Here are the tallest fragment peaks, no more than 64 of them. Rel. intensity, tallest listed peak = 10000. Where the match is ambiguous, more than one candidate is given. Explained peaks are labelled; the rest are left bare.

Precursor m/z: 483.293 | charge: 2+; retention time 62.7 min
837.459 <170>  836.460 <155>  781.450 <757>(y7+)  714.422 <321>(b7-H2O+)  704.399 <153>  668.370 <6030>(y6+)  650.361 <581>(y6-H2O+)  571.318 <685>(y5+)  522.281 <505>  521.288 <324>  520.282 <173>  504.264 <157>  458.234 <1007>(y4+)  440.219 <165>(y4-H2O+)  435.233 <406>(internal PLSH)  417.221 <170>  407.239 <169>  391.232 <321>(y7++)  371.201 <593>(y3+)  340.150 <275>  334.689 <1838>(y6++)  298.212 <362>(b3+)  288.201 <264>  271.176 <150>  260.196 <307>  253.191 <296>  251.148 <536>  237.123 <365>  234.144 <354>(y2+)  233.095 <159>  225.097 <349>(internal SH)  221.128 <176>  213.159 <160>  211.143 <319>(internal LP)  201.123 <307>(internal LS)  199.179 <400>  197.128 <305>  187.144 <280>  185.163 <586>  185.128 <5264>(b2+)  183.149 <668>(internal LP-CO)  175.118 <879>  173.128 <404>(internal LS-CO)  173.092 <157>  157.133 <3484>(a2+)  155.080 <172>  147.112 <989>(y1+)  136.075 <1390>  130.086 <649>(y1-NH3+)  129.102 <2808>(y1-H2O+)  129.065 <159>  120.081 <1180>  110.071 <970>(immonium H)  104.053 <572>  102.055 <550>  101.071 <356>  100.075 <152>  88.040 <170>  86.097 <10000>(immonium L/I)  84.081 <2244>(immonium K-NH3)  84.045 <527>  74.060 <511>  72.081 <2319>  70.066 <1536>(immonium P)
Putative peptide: ALLPLSHSK, near certain
Elemental formula: C44H76N12O12
Explained intensity: 74%
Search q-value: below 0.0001
Protein's organism: Saccharomyces cerevisiae
Order not shown by the fragments: A1-L2

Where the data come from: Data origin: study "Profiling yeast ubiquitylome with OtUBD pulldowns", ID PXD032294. The sample was sourced from Saccharomyces cerevisiae. Conditions of this sample: material: whole cell lysate, affinity pulldown eluate; medium: YPD; time: mid-exponential phase. Enzyme: trypsin. Acquisition instrument: Q Exactive.